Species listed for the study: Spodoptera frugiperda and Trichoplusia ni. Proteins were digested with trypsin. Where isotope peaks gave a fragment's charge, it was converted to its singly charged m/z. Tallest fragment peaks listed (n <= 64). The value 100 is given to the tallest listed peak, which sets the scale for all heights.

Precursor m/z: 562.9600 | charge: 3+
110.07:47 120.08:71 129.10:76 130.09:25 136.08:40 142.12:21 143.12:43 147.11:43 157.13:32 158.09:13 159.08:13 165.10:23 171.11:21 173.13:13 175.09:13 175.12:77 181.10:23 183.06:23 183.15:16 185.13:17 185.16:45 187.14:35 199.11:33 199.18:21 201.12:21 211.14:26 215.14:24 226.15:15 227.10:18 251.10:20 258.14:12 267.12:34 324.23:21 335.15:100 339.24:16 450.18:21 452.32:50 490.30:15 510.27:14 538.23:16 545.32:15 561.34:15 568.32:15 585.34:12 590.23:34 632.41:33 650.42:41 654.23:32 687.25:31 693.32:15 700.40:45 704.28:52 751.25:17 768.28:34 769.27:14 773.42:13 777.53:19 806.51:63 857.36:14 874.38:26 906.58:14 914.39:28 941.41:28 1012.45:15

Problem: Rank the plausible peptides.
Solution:
* KPLLPTVGINGM[Oxidation]DC[Carbamidomethyl]R | 99%

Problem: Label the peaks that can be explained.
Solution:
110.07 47 unassigned
120.08 71 unassigned
129.10 76 unassigned
130.09 25 unassigned
136.08 40 unassigned
142.12 21 unassigned
143.12 43 unassigned
147.11 43 unassigned
157.13 32 unassigned
158.09 13 y1-NH3
159.08 13 unassigned
165.10 23 unassigned
171.11 21 unassigned
173.13 13 unassigned
175.09 13 unassigned
175.12 77 y1
181.10 23 unassigned
183.06 23 unassigned
183.15 16 unassigned
185.13 17 unassigned
185.16 45 unassigned
187.14 35 unassigned
199.11 33 unassigned
199.18 21 unassigned
201.12 21 unassigned
211.14 26 unassigned
215.14 24 unassigned
226.15 15 b2
227.10 18 unassigned
251.10 20 unassigned
258.14 12 internal TVG
267.12 34 unassigned
324.23 21 internal PLL
335.15 100 y2
339.24 16 b3
450.18 21 y3
452.32 50 b4
490.30 15 unassigned
510.27 14 unassigned
538.23 16 unassigned
545.32 15 unassigned
561.34 15 unassigned
568.32 15 unassigned
585.34 12 unassigned
590.23 34 y5-CH4SO
632.41 33 b6-H2O
650.42 41 b6
654.23 32 y5
687.25 31 unassigned
693.32 15 unassigned
700.40 45 unassigned
704.28 52 y6-CH4SO
751.25 17 y6-NH3
768.28 34 y6
769.27 14 unassigned
773.42 13 unassigned
777.53 19 unassigned
806.51 63 b8
857.36 14 unassigned
874.38 26 y8-CH4SO
906.58 14 unassigned
914.39 28 unassigned
941.41 28 unassigned
1012.45 15 unassigned

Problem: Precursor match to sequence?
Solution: Theory gives m/z 562.9604; the error is then -0.7 ppm.

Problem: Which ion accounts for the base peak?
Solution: The ion observed at m/z 335.15 is y2. It represents the last 2 residues (CR), charge 1+.

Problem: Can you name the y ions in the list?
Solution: y1, y2, y3, y5 and y6.

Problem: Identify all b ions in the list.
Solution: b2, b3, b4, b6 and b8.